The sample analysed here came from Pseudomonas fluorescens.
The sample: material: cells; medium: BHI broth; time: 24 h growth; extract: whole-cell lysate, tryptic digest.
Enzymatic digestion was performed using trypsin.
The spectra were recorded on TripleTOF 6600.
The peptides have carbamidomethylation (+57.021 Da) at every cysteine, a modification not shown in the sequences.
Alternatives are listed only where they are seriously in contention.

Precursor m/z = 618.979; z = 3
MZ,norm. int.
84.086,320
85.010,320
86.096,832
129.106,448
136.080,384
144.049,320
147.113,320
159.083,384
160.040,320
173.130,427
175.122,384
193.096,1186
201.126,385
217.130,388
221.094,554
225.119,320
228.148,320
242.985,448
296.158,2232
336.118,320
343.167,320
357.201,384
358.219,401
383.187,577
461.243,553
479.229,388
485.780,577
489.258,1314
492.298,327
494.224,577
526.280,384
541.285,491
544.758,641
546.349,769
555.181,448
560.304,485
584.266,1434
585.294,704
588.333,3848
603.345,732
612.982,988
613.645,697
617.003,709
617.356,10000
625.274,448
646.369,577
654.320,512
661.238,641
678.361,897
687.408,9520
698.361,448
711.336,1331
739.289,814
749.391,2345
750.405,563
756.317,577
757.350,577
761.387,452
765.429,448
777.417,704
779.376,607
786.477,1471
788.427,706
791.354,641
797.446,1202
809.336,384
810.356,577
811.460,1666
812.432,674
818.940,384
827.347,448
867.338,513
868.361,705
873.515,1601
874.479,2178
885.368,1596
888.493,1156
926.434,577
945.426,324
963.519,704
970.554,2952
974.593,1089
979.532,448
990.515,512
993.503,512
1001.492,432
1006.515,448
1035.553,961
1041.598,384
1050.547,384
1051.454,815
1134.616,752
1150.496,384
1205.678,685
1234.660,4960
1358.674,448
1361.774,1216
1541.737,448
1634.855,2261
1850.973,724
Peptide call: [-17.0265]-QIASNSGDEPSVVVNEVK (prob. 0.90)
Modifications: cyclisation to pyroglutamate on the N-terminus
Elemental formula: C78H127N21O31
Theoretical neutral mass: 1853.9007 Da
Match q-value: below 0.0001
Protein match: Chaperonin GroEL (groL, A0A109KQP1)
Order not shown by the fragments: Q1-I2, G7-D8, N15-V17
Ion assignments:
86.096: imm. L/I
147.113: y1
225.119: b2
296.158: b3
383.187: b4
479.229: b5-18
485.780: y9^2
489.258: y4
584.266: b6
588.333: y5
612.982: precursor-18^3
687.408: y6
739.289: b8-17
756.317: b8
786.477: y7
867.338: b9-18
873.515: y8
885.368: b9
970.554: y9
1150.496: b12-18
1358.674: y13
1541.737: y15-18